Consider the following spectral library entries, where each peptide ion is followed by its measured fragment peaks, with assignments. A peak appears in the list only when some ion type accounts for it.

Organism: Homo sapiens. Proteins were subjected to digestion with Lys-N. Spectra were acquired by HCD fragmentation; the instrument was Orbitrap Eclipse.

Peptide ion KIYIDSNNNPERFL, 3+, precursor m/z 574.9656
(120.081, 194) = imm(F);(136.076, 206) = imm(Y);(214.194, 44) = a2;(249.160, 122) = int IY-CO;(277.155, 73) = int IY;(322.184, 55) = y5-H2O^2;(331.186, 318) = y5^2;(405.248, 71) = b3;(435.272, 72) = y3;(490.338, 48) = a4;
(518.335, 87) = b4;(546.303, 93) = y4-H2O;(564.311, 132) = y4;(633.362, 114) = b5;(661.364, 1000) = y5;(702.384, 52) = b6-H2O;(775.410, 136) = y6;(834.426, 80) = b7;(931.454, 51) = b8-NH3;(948.476, 105) = b8
Probability: 0.99